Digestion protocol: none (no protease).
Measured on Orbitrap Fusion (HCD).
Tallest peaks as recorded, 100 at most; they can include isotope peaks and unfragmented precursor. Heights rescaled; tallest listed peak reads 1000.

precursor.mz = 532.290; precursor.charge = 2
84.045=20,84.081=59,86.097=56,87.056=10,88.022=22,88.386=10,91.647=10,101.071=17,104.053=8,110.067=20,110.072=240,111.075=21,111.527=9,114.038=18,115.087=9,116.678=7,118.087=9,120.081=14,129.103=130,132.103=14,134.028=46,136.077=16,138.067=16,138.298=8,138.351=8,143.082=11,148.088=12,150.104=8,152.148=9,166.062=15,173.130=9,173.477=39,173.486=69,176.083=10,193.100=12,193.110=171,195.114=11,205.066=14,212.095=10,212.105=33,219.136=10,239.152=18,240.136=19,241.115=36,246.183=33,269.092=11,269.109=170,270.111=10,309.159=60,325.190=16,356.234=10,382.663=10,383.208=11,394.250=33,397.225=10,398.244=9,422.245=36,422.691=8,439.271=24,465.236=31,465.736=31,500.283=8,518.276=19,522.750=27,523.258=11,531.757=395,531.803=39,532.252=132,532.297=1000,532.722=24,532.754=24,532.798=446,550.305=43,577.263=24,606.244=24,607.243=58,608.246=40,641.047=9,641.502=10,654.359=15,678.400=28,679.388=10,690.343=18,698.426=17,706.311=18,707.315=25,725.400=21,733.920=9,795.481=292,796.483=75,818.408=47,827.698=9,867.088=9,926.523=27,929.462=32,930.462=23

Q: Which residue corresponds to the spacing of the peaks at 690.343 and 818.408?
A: The interval measures 128.065 and matches glutamine (Q), residue mass 128.059.

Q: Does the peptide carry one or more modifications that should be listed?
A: None.

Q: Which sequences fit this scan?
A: HMPPNLQKV (99%)

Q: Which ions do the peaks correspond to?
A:
84.045: Q-17 immonium
84.081: K-17 immonium
86.097: L/I immonium
87.056: N immonium
101.071: Q immonium
104.053: M immonium
110.072: H immonium
111.075: H immonium+i
118.087: y1
195.114: internal PP
212.105: internal PN
241.115: a2
246.183: y2
269.109: b2
270.111: b2+i
309.159: internal PPN
325.190: internal PNL
356.234: y3-18
398.244: y7(2+)
422.245: internal PPNL
532.297: prec(2+)
532.798: prec(2+)+i
550.305: internal PPNLQ
577.263: b5
678.400: internal PPNLQK
690.343: b6
698.426: y6
795.481: y7
796.483: y7+i
818.408: b7
926.523: y8

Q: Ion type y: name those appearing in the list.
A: y1, y2, y6, y7 and y8.